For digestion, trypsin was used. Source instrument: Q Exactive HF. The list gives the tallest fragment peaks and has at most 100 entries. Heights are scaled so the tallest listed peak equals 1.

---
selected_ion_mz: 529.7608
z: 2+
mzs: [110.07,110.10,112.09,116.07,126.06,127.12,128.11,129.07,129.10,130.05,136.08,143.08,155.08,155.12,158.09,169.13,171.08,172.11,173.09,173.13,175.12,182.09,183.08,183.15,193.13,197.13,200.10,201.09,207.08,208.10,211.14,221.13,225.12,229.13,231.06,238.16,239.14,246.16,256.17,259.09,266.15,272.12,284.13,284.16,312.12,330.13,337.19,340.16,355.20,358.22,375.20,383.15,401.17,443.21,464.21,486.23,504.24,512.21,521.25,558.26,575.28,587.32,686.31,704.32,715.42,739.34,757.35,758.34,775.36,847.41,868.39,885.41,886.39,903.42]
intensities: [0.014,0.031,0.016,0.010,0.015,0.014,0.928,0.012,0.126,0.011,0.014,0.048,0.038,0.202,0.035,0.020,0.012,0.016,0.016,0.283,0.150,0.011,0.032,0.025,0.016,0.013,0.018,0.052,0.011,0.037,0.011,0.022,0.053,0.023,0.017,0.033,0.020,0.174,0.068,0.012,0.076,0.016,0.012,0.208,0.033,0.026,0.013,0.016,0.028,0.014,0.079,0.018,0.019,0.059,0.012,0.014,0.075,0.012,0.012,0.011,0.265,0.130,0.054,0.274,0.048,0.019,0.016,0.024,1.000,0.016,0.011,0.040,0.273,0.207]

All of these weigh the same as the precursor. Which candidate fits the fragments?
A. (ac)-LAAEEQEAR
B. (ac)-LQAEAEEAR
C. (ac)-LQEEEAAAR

Option B: (ac)-LQAEAEEAR. Ion types: b and y; matched: 4 for A, 10 for B and 5 for C.

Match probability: 85%
Identified fragments: 112.09 -> imm. R-NH3; 128.11 -> a1; 158.09 -> y1-NH3; 172.11 -> internal QA-CO; 173.09 -> internal AE-CO; 175.12 -> y1; 183.08 -> internal AE-H2O; 200.10 -> internal QA; 201.09 -> internal AE; 229.13 -> y2-NH3; 246.16 -> y2; 256.17 -> a2; 259.09 -> internal EE; 266.15 -> b2-H2O; 272.12 -> internal AEA; 284.16 -> b2; 312.12 -> internal EAE-H2O; 330.13 -> internal EAE; 337.19 -> b3-H2O; 355.20 -> b3; 375.20 -> y3; 401.17 -> internal AEAE; 443.21 -> y8-H2O²⁺; 486.23 -> y4-H2O; 504.24 -> y4; 521.25 -> precursor-NH3²⁺; 558.26 -> y5-NH3; 575.28 -> y5; 686.31 -> y6-H2O; 704.32 -> y6; 757.35 -> y7-H2O; 758.34 -> y7-NH3; 775.36 -> y7; 885.41 -> y8-H2O; 886.39 -> y8-NH3; 903.42 -> y8